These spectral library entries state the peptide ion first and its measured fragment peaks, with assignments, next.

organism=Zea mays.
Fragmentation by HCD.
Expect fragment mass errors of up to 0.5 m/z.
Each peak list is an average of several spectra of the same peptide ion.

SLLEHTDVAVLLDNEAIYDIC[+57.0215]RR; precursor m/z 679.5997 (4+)
129.2 4
136.0 4
173.2 14 a2
175.1 9 y1
185.2 6
199.2 6
201.2 6 b2
213.2 4
244.1 4
302.8 8 y4^2+
430.2 4
434.4 4
483.5 5
533.8 11
534.4 6
552.5 4
580.4 6 b5
589.6 4
596.3 4
598.5 6 y9^2+
604.4 13 y4
605.4 4 y4 M+1
647.0 6
655.5 54 y10^2+
656.4 8
695.4 4
702.4 4 y5-NH3
704.5 9
713.1 73 y11^2+
714.0 11
752.6 5
758.8 4
760.7 8
769.6 100 y12^2+
770.5 16
778.4 5 b7-H2O
792.5 4
796.5 15 b7
797.6 6 b7 M+1
817.6 4
826.2 81 y13^2+
827.0 13
862.5 5
865.5 10 y6-NH3
866.5 4 y6-NH3 M+1
867.5 9
875.7 27 y14^2+
876.5 7
877.5 6
895.5 21 b8
896.6 8 b8 M+1
911.2 14 y15^2+
948.6 10 b9-H2O
960.7 4 y16^2+
966.6 46 b9
967.6 18 b9 M+1
968.6 4
978.6 5 y7-NH3
1018.3 5 y17^2+
1049.6 5 y8-NH3
1065.6 25 b10
1066.7 12 y8
1068.9 5
1178.8 6 b11
P(correct): 0.99

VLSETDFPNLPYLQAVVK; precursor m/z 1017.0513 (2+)
129.8 15
147.2 9 y1
183.2 10
185.2 24 a2
189.2 8
199.1 9
201.3 7
212.2 14
213.2 23 b2
217.2 27
225.2 11
246.3 10 y2
254.2 7
261.2 8
272.3 17 a3
282.2 13 b3-H2O
300.3 28 b3
312.2 8
318.3 12
325.3 15
346.3 8
353.3 10
364.2 10
374.3 9
411.3 8 b4-H2O
413.3 9
415.3 18
416.4 18 y4
433.3 17
502.4 18 a5
528.4 9
544.4 18 y5
545.4 10
546.4 8
562.3 17
573.4 18
574.4 8
580.3 8
627.5 9 b6-H2O
645.4 11 b6
657.5 12 y6
661.4 11
672.5 22
673.5 9
693.4 7
698.5 10
771.6 10
774.5 8 b7-H2O
826.5 10
880.6 8
897.6 11
917.7 71 y8
918.7 36 y8 M+1
996.6 14
997.6 8
1030.7 12 y9
1144.8 12 y10
1241.8 100 y11
1242.8 75 y11 M+1
1243.8 17
1388.9 20 y12
1389.9 13 y12 M+1
1504.0 11 y13
1504.9 8 y13 M+1
P(correct): 0.99

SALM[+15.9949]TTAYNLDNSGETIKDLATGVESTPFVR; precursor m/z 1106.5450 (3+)
129.2 30
157.1 14 y1-H2O
159.1 31 b2
175.1 42 y1
244.1 25 a3
249.2 28
272.1 55 b3
355.1 18
360.2 19
391.1 17 a4
502.2 30 b5-H2O
505.2 14
518.2 53 y4
603.3 23 b6-H2O
674.3 21 b7-H2O
706.3 30 y6
835.4 51 y7
934.6 22 y8
960.6 23 y18^2+
991.6 49 y9
993.5 18
1061.2 47 y20^2+
1092.5 59 y10
1093.5 43 y10 M+1
1118.8 55 y21^2+
1163.6 51 y11
1164.6 30 y11 M+1
1223.6 33
1276.6 32 y12
1277.7 24 y12 M+1
1313.8 100 y24^2+
1314.7 52
1350.3 55 b26^2+
1391.7 67 y13
1392.7 23 y13 M+1
1399.9 74 y26^2+
1400.9 26
1520.9 19
1612.7 49
1613.7 15
P(correct): 0.99